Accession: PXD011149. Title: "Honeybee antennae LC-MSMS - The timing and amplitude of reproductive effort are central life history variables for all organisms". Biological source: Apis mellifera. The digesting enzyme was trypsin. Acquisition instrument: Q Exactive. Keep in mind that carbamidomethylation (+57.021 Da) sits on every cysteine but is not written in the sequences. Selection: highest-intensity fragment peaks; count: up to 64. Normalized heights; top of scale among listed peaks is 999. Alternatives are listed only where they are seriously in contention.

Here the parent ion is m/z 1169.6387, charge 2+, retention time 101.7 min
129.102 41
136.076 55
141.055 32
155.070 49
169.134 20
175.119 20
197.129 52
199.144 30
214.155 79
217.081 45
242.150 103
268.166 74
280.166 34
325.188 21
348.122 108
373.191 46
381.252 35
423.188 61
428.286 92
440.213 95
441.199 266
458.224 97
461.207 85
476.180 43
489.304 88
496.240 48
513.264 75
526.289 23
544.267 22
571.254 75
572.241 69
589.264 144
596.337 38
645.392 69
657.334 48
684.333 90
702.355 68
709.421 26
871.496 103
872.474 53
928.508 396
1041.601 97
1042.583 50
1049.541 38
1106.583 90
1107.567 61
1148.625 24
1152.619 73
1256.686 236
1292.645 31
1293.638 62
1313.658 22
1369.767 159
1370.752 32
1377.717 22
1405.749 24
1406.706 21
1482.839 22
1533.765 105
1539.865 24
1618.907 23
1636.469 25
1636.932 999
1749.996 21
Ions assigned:
m/z 489.30: y4
m/z 645.39: y6 +GV
m/z 871.50: y8 +PE
m/z 928.51: y9 +G
m/z 1041.60: y10 +L
m/z 1256.69: y12 +SQ
m/z 1369.77: y13 +I
m/z 1482.84: y14 +I
m/z 1539.87: y15 +G
m/z 1636.93: y16 +P
m/z 1750.00: y17 +L
m/z 242.15: b2 +QI
m/z 458.22: b4 +TD
m/z 589.26: b5 +M
m/z 702.36: b6 +L
m/z 129.10: y1-H2O
m/z 1618.91: y16-H2O
m/z 325.19: b3-H2O
m/z 440.21: b4-H2O
m/z 441.20: b4-NH3
m/z 571.25: b5-H2O
m/z 572.24: b5-NH3
m/z 684.33: b6-H2O
m/z 214.16: a2
m/z 217.08: TD internal
m/z 268.17: LPG internal
m/z 348.12: TDM internal
m/z 381.25: LPGI internal
m/z 461.21: ITDM internal
m/z 596.34: PGIISQ internal
Rank 1: QITDMLPGIISQLGPEGVTQLK [0.99]
Formula: C103H176N26O33S
Matched intensity: 71%
Protein match: Transcription factor BTF3 (LOC726620, A0A7M7L6B0)
Organism: Apis mellifera
Observed mass: 2337.263 Da
Stretches of unproven order: Q1-I2, T3-D4, S11-Q12, P15-E16, G17-V18, T19-K22